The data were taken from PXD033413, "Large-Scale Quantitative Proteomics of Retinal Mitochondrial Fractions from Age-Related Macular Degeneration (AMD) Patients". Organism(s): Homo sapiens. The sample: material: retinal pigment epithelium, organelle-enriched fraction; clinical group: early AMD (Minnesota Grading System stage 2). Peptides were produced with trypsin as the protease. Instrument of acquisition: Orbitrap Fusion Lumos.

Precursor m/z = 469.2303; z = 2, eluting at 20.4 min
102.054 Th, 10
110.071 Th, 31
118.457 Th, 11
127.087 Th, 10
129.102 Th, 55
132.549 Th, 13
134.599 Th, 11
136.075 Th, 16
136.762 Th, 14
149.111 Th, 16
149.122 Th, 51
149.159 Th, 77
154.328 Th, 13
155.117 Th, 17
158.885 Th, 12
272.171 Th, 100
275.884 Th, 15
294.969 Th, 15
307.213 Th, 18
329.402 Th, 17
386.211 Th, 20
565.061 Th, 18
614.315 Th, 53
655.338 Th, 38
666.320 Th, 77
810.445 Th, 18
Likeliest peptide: KYMENPR
Match probability: 85%
Modified residues: none | Elemental formula: C40H64N12O12S | Precursor mass error: -2.9 ppm | Backbone bonds with an ion: 2 of 6 | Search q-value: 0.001 | Source protein: Mis18-binding protein 1 (MIS18BP1, Q6P0N0) | Residues: 921-927 | Species: Homo sapiens | Stretches of unproven order: K1-E4, P6-R7
Ion assignments: y2 = 272.17, y3 = 386.21, imm(E) = 102.05, imm(Y) = 136.08